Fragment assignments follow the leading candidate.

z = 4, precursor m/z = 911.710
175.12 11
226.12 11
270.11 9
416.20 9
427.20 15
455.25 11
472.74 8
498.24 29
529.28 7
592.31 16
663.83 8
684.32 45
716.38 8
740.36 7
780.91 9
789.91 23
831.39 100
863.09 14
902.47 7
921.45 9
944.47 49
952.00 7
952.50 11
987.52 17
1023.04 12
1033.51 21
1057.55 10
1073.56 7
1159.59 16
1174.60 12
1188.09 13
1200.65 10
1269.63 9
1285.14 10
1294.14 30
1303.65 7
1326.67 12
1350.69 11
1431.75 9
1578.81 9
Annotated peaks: y6 = 831.39 | y7 = 944.47 | y5 = 684.32 | b24^2 = 1294.14 | y4 = 498.24 | b13^2 = 789.91 | y19^2 = 1033.51 | b17^2 = 987.52 | b5 = 592.31 | b21^2 = 1159.59 | y3 = 427.20 | b24^3 = 863.09 | b22^2 = 1188.09 | b10 = 1174.60 | b18^2 = 1023.04 | y11 = 1326.67 | b16^2 M+1 = 952.50 | internal PQ = 226.12 | y1 = 175.12 | b25^2 = 1350.69 | b4 = 455.25 | b24-18^2 = 1285.14 | y8 = 1057.55 | y6^2 = 416.20 | b13 = 1578.81 | internal DGP = 270.11 | y10 = 1269.63 | b13-18^2 = 780.91 | b12 = 1431.75 | b12^2 = 716.38 | y7^2 = 472.74 | y11^2 = 663.83 | b11 = 1303.65 | b15^2 = 902.47 | b16^2 = 952.00 | b19^2 = 1073.56 | y8^2 = 529.28
Potential peptides:
1) [+26.0157]-VTVEHPDKLEEKFPQVAATGDGPDIIFWAHDR	80%
2) another sequence or form	20%

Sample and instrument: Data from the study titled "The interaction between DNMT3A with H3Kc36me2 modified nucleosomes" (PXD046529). The biological source of the sample is Homo sapiens. Recorded for this sample: material: recombinant DNMT3A1 (1-427) in complex with H3Kc36me2 nucleosomes; treatment: EDC/sulfo-NHS cross-linking; extract: gel bands above DNMT3A1 1-427, tryptic digest. enzyme=trypsin. The peptides were measured on Orbitrap Fusion Lumos.